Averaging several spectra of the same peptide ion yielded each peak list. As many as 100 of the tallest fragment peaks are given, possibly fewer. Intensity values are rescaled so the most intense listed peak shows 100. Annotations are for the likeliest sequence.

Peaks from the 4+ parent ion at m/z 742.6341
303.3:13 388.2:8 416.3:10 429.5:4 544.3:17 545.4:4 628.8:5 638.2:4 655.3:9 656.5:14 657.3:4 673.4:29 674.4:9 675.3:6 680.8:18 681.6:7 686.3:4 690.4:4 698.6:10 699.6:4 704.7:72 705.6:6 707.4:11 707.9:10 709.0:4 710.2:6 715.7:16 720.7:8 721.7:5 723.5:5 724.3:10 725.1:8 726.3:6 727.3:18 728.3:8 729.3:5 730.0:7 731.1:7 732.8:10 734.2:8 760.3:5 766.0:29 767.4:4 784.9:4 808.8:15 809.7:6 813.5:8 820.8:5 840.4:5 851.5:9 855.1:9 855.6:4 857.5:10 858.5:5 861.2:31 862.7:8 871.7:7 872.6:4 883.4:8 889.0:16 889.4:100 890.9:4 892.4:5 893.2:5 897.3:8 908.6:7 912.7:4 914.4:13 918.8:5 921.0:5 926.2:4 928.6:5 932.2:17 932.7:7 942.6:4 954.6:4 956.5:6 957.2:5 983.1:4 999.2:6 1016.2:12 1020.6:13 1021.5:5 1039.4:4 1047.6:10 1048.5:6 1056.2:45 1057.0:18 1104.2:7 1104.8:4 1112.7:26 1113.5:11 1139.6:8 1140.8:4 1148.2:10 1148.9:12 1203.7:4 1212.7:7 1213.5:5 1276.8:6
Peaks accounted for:
* 303.3 = y2
* 388.2 = b3
* 416.3 = y3
* 544.3 = y4
* 545.4 = y4 13C
* 655.3 = b6
* 673.4 = y5
* 674.4 = y5 13C
* 724.3 = a7 or y13-18(2+)
* 727.3 = y6-17
* 728.3 = y6-17 13C
* 857.5 = y7
* 858.5 = y7 13C
* 861.2 = y23(3+)
* 914.4 = y24(3+)
* 928.6 = y8
* 956.5 = b17(2+)
* 1020.6 = b18(2+)
* 1056.2 = b19(2+)
* 1112.7 = b20(2+)
* 1148.2 = b21(2+) or y20-18(2+)
* 1212.7 = b22(2+)
* 1276.8 = b23(2+)
Candidates, best first:
  LNC(cam)PVAPTLFLEFHGSQQALAEQLQR, very strong
Modified residues: carbamidomethylation on C3; Bonds covered: 11 of 25

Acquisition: Taxon: Rattus norvegicus. Method used for fragmentation: CID. Low-resolution MS/MS; allow 0.5 m/z on fragment masses.